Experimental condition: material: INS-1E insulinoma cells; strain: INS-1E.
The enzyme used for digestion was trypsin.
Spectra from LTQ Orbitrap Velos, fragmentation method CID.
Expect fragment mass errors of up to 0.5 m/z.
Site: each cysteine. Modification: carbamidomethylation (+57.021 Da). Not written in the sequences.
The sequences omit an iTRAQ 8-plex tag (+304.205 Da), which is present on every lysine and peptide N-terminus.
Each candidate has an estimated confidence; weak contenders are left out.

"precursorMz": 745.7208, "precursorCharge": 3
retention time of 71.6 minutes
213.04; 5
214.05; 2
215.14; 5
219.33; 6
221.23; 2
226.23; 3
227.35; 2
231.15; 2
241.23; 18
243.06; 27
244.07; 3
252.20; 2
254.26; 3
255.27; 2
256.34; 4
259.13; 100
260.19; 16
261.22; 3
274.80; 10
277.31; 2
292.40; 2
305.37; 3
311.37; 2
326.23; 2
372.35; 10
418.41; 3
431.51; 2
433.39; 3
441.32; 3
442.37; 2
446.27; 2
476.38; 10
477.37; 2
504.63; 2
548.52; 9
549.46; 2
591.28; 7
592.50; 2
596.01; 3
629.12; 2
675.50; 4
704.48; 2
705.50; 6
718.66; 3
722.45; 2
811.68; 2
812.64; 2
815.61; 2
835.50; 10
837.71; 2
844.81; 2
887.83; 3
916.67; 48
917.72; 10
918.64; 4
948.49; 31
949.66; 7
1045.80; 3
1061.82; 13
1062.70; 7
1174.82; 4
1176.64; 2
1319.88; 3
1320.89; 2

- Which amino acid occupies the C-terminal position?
  The residue is arginine (R).

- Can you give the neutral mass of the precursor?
  Applying (m/z − 1.00728) × 3 yields 2234.141 Da.

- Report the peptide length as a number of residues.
  The peptide has 16 residues.

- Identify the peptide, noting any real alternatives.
    QCELLLEEPDLDSTIR	99%

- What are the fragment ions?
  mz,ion
372.35,y3-17
433.39,b1
476.38,y4
477.37,y4+i
591.28,y5
722.45,b3
835.50,b4
916.67,y8
917.72,y8+i
948.49,b5
949.66,b5+i
1061.82,b6
1062.70,b6+i
1174.82,y10
1319.88,b8
1320.89,b8+i